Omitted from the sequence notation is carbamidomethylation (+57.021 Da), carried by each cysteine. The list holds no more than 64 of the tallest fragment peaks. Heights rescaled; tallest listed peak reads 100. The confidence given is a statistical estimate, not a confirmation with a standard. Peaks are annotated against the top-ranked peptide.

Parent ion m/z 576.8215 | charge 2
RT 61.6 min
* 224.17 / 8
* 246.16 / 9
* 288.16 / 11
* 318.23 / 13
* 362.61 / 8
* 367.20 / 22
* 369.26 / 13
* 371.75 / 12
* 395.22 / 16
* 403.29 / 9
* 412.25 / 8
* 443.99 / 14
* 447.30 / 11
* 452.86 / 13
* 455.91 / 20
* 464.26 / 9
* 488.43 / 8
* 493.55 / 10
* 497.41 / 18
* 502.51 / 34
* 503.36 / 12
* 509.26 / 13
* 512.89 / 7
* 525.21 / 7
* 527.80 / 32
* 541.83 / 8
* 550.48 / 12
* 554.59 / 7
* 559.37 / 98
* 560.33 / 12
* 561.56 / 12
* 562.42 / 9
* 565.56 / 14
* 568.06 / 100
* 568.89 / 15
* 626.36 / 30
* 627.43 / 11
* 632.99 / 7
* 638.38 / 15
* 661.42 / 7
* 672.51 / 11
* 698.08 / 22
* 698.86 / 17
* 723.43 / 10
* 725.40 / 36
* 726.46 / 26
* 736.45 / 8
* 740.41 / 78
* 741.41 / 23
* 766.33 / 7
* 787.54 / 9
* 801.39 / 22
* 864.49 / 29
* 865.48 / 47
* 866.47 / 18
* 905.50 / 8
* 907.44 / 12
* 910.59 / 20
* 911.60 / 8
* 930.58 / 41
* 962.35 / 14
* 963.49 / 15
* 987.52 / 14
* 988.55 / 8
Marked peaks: 369.26 (y3 +TIK(+8.01)); 497.41 (y4 +Q); 626.36 (y5 +E); 740.41 (y6 +N); 910.59 (y8 +GL); 455.91 (y8 2+); 723.43 (y6-NH3); 395.22 (b4-H2O); 509.26 (b5-H2O); 638.38 (b6-H2O); 766.33 (b7-H2O); 568.06 (prec-H2O 2+); 627.43 (y5 isotope); 741.41 (y6 isotope); 911.60 (y8 isotope)
Top hit: ELGLNEQTIK(+8.01), 0.99
Modifications: a heavy SILAC label on K10
Calculated monoisotopic mass: 1151.6278 Da
Intensity explained: 32%
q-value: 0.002
From protein: Lipid II isoglutaminyl synthase (glutamine-hydrolyzing) subunit MurT (murT, A0A0H3JUU7)
Location: 277-286
Species: Staphylococcus aureus
Measured neutral mass: 1151.628 Da
Stretches of unproven order: E1-L2, G3-L4, T8-K10

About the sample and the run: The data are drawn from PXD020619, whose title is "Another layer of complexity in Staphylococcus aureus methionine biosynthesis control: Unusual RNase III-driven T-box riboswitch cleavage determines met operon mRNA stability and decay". Taxon: Staphylococcus aureus subsp. aureus str. Newman. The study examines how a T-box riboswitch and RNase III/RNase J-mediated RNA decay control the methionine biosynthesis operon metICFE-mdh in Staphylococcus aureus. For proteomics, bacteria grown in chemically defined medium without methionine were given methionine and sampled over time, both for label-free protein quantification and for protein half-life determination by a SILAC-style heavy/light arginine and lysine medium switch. Digestion enzyme: trypsin. Fragmentation type: CID. Fragments were measured at unit resolution, so match them within 0.5 m/z.